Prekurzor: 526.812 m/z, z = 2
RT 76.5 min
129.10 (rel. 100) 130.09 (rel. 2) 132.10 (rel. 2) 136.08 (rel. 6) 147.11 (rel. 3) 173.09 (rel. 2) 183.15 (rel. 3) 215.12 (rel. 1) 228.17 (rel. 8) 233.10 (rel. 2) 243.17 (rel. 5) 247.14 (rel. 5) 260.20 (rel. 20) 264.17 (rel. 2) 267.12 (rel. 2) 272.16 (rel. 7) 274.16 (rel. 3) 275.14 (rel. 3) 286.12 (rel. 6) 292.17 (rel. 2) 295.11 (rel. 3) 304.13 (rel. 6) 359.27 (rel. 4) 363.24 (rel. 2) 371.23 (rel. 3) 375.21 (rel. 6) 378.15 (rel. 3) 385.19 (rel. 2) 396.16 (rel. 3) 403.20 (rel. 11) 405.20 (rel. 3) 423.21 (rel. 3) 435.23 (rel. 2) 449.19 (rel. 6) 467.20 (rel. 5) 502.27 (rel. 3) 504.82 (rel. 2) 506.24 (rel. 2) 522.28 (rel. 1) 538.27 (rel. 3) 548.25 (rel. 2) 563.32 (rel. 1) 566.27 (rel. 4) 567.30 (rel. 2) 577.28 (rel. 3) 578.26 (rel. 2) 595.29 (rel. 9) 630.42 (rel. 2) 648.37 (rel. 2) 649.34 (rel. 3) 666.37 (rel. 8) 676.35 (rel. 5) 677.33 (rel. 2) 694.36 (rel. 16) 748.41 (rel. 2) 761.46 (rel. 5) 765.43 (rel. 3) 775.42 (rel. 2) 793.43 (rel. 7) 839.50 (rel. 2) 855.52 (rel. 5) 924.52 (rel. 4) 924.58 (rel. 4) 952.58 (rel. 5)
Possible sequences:
  KYMTAVVKL (almost certain, 99%)
Theoretical neutral mass: 1051.6100 Da
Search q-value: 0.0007
Protein: Cytochrome b-245 light chain (CYBA, P13498)
Position in protein: 71-79
Fragment matches:
y1 132.10
y2 260.20
y3 359.27
y6 630.42
y7 761.46
y8 924.52
b2 292.17
b3 423.21
b5 595.29
b6 694.36
b7 793.43
y2-NH3 243.17
b2-H2O 274.16
b2-NH3 275.14
b3-H2O 405.20
b4-H2O 506.24
b5-H2O 577.28
b5-NH3 578.26
b6-H2O 676.35
b6-NH3 677.33
b7-H2O 775.42
a2 264.17
a5 567.30
a6 666.37
a7 765.43
internal TAV 272.16
internal MTA-H2O 286.12
internal MTA 304.13
internal TAVV 371.23
internal YMT-H2O 378.15
internal YMT 396.16
internal MTAV 403.20
internal YMTA 467.20
imm(Y) 136.08

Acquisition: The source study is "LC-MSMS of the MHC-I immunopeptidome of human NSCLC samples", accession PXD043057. Origin (species): Homo sapiens. Sample conditions: material: lung tumor tissue; clinical group: non-small cell lung carcinoma; extract: MHC class I immunoprecipitation (W6/32), eluted peptides. Was there a digestion step? No, the peptides were measured without protease treatment. Data were collected on orbitrap.